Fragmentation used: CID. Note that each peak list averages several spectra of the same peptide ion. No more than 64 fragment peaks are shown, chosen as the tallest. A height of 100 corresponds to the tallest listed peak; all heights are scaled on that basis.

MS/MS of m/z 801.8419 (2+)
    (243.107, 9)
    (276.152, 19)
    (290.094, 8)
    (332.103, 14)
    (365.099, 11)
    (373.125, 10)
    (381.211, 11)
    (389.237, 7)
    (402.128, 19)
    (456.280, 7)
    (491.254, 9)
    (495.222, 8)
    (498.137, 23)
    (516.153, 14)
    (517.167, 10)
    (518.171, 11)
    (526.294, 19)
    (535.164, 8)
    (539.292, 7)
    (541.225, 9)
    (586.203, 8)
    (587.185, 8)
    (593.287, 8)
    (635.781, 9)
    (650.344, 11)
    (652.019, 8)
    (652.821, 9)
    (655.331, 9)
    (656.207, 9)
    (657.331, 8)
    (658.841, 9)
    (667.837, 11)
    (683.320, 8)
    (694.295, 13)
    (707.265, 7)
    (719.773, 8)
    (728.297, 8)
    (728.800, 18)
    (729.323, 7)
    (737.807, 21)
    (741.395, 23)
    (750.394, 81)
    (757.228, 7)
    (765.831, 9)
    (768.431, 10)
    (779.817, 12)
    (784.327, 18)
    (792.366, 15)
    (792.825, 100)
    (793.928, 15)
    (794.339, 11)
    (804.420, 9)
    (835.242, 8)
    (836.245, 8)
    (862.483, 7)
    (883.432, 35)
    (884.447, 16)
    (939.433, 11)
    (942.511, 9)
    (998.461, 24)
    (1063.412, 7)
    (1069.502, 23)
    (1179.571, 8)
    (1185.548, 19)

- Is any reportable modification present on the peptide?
  No reportable modification.

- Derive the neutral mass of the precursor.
  Computed: 1601.669 Da. Method: (m/z − 1.00728) × 2.

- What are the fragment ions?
  276.152	y(2)+ +EK
389.237	y(3)+ +I
526.294	y(4)+ +H
655.331	y(5)+ +E
768.431	y(6)+ +I
883.432	y(7)+ +D
998.461	y(8)+ +D
1069.502	y(9)+ +A
332.103	b(3)+ +ESD
835.242	b(8)+
728.800	b(13)++
750.394	y(6)-H2O+
728.297	y(13)-H2O++
516.153	b(5)-H2O+
587.185	b(6)-H2O+
719.773	b(13)-H2O++
792.825	p-H2O++
290.094	internal SDS
884.447	y(7)+ iso1

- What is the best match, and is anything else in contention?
  ESDSDADDIEHIEK 0.99

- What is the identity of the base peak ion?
  Identity of m/z 792.825: p-H2O++ - the whole peptide after loss of water.

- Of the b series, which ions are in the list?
  b3, b8 and b13.

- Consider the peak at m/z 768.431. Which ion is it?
  The identity of the m/z 768.431 peak is y(6)+: the last 6 residues (IEHIEK), charge 1+.

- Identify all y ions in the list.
  y2, y3, y4, y5, y6, y7, y8 and y9.